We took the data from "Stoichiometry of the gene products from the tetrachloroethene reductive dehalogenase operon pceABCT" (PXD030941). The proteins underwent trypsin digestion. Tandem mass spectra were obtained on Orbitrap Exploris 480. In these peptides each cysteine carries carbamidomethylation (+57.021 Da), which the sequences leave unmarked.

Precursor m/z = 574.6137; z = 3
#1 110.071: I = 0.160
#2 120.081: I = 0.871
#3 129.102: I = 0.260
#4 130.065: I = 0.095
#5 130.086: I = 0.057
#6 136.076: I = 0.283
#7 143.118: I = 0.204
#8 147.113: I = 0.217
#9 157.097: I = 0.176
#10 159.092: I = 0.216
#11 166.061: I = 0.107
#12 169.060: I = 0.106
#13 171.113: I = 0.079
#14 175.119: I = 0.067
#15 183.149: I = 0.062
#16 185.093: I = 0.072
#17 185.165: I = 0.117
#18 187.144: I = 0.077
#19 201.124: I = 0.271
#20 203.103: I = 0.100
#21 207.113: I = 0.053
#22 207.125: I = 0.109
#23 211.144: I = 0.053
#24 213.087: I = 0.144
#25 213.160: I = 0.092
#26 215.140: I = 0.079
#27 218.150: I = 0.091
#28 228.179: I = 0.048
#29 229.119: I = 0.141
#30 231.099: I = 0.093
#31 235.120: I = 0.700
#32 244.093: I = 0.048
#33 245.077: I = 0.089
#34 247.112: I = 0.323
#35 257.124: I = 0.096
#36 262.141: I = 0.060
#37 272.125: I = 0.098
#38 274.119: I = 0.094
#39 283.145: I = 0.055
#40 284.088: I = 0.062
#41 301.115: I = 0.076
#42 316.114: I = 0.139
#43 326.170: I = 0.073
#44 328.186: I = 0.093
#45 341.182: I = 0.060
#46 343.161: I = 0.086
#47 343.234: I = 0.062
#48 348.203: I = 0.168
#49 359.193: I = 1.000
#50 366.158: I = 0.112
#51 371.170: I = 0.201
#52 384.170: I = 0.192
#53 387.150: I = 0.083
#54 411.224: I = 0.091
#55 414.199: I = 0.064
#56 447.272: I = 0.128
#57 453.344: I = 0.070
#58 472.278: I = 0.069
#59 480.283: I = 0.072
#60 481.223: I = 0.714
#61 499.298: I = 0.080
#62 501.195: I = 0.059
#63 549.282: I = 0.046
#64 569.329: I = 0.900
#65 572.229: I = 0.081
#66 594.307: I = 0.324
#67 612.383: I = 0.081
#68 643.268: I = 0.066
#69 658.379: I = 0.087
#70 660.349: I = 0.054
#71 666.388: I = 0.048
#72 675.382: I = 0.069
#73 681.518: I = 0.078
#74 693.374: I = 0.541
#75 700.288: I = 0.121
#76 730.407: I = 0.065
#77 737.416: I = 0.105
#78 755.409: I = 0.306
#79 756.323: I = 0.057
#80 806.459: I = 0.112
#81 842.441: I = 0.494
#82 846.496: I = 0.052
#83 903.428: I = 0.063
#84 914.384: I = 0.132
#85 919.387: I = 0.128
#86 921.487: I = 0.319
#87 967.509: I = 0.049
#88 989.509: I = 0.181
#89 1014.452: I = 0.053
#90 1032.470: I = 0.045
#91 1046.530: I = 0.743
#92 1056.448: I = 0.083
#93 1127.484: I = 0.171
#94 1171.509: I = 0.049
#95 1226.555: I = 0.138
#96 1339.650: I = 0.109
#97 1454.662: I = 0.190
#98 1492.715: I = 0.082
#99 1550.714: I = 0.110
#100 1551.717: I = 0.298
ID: AVPDIVAHYMDEYAK
ID confidence: 99%
Modifications: none; Formula: C78H116N18O24S; Cleavages seen: 11 of 14; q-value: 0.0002; Precursor neutral mass: 1720.819 Da; Cleavage: one end was not made by the enzyme
Annotated peaks: 110.071: immonium H, 129.102: y1-H2O, 130.086: y1-NH3, 136.076: immonium Y, 143.118: a2, 147.113: y1, 171.113: b2, 201.124: y2-NH3, 218.150: y2, 549.282: b10++, 666.388: b7, 756.323: y6, 919.387: y7, 1056.448: y8, 1127.484: y9, 1226.555: y10, 1339.650: y11, 1454.662: y12, 1551.717: y13